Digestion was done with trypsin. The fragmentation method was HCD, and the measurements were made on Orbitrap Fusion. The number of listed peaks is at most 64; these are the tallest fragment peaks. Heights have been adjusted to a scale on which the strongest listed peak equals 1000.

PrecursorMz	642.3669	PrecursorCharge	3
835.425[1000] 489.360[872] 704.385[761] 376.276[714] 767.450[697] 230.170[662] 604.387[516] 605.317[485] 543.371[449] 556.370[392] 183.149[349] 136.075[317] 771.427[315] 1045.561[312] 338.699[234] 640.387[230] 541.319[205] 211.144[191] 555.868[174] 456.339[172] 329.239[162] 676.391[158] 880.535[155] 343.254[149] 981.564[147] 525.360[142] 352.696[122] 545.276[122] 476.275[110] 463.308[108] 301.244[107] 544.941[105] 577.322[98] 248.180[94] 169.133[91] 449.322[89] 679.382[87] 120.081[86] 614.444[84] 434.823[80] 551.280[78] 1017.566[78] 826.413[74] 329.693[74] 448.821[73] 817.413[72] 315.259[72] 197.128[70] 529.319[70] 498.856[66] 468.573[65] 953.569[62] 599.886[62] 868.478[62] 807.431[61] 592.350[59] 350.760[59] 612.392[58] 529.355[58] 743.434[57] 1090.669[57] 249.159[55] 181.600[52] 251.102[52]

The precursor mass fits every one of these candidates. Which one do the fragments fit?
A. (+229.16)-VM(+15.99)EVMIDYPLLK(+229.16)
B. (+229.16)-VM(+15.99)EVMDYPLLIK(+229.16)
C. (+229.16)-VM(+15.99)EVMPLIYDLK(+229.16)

Candidate C. b and y ion matches: 8 for A, 8 for B and 12 for C.

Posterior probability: 0.99
Assignments: {"376.276": "y1", "489.360": "y2", "604.387": "y3", "767.450": "y4", "880.535": "y5", "1090.669": "y7", "329.239": "b1", "476.275": "b2", "605.317": "b3", "704.385": "b4", "835.425": "b5", "1045.561": "b7", "541.319": "b3-CH4SO", "640.387": "b4-CH4SO", "771.427": "b5-CH4SO", "817.413": "b5-H2O", "868.478": "b6-CH4SO", "981.564": "b7-CH4SO", "301.244": "a1", "577.322": "a3", "676.391": "a4", "807.431": "a5", "1017.566": "a7", "183.149": "int. PL-CO", "211.144": "int. PL", "136.075": "imm. Y", "230.170": "whole tag"}